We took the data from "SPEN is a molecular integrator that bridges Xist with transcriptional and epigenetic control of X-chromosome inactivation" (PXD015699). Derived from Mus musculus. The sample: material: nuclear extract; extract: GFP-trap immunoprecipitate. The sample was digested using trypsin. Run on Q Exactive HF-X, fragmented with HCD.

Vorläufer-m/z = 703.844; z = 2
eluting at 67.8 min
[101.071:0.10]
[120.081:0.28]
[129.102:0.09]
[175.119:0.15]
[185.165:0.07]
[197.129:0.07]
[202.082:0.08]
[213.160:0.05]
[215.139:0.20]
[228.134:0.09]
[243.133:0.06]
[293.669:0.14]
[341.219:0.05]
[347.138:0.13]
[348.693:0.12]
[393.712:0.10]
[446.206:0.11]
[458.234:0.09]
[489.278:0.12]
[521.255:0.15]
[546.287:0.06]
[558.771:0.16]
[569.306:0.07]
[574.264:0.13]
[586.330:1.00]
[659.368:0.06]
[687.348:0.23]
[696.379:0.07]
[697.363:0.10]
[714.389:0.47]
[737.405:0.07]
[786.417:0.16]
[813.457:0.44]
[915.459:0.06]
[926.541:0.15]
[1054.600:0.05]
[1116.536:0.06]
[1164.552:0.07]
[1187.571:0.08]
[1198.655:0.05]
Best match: EIFDNELLEER (prob. 90%)
Elemental formula: C61H95N15O23
Theoretical neutral mass: 1405.6725 Da
Share of listed intensity explained: 17%
Source protein: PWWP domain-containing DNA repair factor 3A (Pwwp3a, Q6DID5)
Neutral mass: 1405.673 Da
Assigned peaks:
m/z 120.08: imm. F
m/z 175.12: y1+
m/z 215.14: a2+
m/z 243.13: b2+
m/z 546.29: y4+
m/z 574.26: y9-NH3++
m/z 659.37: y5+
m/z 1164.55: y9+